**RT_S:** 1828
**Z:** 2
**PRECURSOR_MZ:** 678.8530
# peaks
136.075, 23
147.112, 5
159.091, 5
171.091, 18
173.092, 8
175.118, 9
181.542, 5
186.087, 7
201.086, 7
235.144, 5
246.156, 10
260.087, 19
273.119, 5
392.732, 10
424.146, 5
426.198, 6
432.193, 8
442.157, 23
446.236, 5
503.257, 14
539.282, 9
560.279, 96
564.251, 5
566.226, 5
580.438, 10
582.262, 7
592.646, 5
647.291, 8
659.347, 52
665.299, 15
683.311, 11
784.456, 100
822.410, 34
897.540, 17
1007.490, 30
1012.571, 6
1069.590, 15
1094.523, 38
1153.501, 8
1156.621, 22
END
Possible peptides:
* EASGDLPEAQIVK | confident, 99%
Mods: none | Elemental formula: C58H97N15O22 | Theoretical neutral mass: 1355.6933 Da | Precursor mass error: -1.3 ppm | Matched intensity: 36% | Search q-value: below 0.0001 | Source protein: Nuclear pore complex protein Nup98-Nup96 (NUP98, P52948) | Protein positions: 1255-1267 | Organism: Homo sapiens | Precursor neutral mass: 1355.691 Da
Peak identities: y1 at 147.11 | a2 at 173.09 | b2 at 201.09 | int. SGD at 260.09 | y7++ at 392.73 | int. PEAQ at 426.20 | b5-H2O at 442.16 | int. PEAQI at 539.28 | y7 at 784.46 | y8 at 897.54 | y9 at 1012.57 | y10 at 1069.59 | y11 at 1156.62

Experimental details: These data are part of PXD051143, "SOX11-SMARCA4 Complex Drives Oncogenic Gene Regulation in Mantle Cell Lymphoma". Taxon: Homo sapiens. Sample conditions: strain: JVM2; material: nuclear protein extract; genotype: BioID2-SOX11 fusion; treatment: doxycycline 0.1 ug/mL and biotin 50 uM; time: 24 h; extract: streptavidin pull-down of biotinylated proteins. Digestion protease: trypsin. Which instrument and fragmentation? Orbitrap Fusion Lumos and HCD.